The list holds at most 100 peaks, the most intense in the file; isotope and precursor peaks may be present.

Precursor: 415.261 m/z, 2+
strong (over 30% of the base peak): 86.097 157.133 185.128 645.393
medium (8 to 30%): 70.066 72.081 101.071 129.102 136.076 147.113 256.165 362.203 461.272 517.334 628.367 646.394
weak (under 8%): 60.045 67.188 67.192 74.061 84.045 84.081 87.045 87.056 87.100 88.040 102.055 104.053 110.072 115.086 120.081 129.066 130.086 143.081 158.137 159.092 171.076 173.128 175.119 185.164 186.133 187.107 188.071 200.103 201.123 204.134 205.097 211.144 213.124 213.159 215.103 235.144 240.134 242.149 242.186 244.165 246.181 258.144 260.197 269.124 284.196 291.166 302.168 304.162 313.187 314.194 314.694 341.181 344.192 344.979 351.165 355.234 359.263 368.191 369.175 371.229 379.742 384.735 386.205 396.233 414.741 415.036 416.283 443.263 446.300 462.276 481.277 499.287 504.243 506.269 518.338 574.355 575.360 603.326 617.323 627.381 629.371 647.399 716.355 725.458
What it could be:
1) ALAIVASGK (confidence 0.99)
Formula: C37H68N10O11
Protein: Sorbitol dehydrogenase (NEZAVI_LOCUS14826, A0A9P0MX59)
Residues: 304-312
Protein's organism: Nezara viridula
Observed mass: 828.507 Da
Peak labels:
| m/z | ion |
|---|---|
| 147.113 | y1+ |
| 204.134 | y2+ |
| 291.166 | y3+ |
| 362.203 | y4+ |
| 461.272 | y5+ |
| 574.355 | y6+ |
| 645.393 | y7+ |
| 379.742 | y8++ |
| 185.128 | b2+ |
| 256.165 | b3+ |
| 129.102 | y1-H2O+ |
| 130.086 | y1-NH3+ |
| 187.107 | y2-NH3+ |
| 344.192 | y4-H2O+ |
| 443.263 | y5-H2O+ |
| 627.381 | y7-H2O+ |
| 628.367 | y7-NH3+ |
| 314.194 | y7-H2O++ |
| 371.229 | y8-NH3++ |
| 157.133 | a2+ |
| 185.164 | internal IV-CO |
| 213.159 | internal IV |
| 240.134 | internal VAS-H2O |
| 258.144 | internal VAS |
| 284.196 | internal AIV |
| 355.234 | internal AIVA |
| 60.045 | imm(S) |
| 72.081 | imm(V) |
| 84.081 | imm(K-NH3) |
| 86.097 | imm(L/I) |
| 87.100 | imm(L/I) isotope |
| 158.137 | a2+ isotope |
| 186.133 | b2+ isotope |
| 314.694 | y7-H2O++ isotope |
| 462.276 | y5+ isotope |
| 575.360 | y6+ isotope |
| 629.371 | y7-NH3+ isotope |
| 646.394 | y7+ isotope |
| 647.399 | y7+ 2nd isotope |

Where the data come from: This sample is of Nezara viridula origin. The sample: material: salivary glands; sex and stage: mature female; extract: soluble protein extract, trypsin digest. The proteins had been digested by trypsin. Instrument | Q Exactive Plus.